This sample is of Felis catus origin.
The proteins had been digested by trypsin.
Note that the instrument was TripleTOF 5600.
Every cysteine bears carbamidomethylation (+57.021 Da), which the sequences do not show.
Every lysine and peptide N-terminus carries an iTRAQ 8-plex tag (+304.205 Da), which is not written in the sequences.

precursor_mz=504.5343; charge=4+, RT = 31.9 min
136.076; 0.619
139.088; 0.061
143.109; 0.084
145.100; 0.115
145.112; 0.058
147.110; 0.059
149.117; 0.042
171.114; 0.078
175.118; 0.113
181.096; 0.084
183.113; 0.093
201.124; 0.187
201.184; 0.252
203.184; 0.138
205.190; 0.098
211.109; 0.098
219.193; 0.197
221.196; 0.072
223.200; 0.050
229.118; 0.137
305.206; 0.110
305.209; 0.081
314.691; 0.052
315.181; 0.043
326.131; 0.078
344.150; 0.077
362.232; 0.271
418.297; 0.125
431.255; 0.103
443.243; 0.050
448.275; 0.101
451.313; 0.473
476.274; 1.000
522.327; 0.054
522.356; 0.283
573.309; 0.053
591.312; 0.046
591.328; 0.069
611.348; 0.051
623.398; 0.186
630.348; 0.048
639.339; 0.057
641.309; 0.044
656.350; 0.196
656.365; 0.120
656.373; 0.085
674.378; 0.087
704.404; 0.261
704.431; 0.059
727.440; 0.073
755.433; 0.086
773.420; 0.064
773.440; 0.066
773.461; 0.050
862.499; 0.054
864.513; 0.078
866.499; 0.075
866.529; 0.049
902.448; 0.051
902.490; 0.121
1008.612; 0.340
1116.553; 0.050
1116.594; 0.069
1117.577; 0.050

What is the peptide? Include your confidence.
* GNPTVEVDLYTAK: 99%

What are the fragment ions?
136.08 (Y immonium) | 183.11 (internal TV-18) | 201.12 (internal TV) | 211.11 (internal VE-18) | 229.12 (internal VE) | 305.21 (cleaved tag) | 362.23 (b1) | 448.28 (a2) | 451.31 (y1) | 476.27 (b2) | 522.36 (y2) | 623.40 (y3) | 641.31 (internal PTVEVD) | 656.37 (b4-18) | 674.38 (b4) | 755.43 (b5-18) | 773.44 (b5) | 902.49 (b6) | 1116.59 (b8)

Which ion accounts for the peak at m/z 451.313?
m/z 451.313 is identified as y1, representing the last residue (K), charge 1+.

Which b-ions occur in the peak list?
b1, b2, b4, b5, b6 and b8.

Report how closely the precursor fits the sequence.
Using the theoretical m/z of 504.5372, one obtains an error of -5.7 ppm.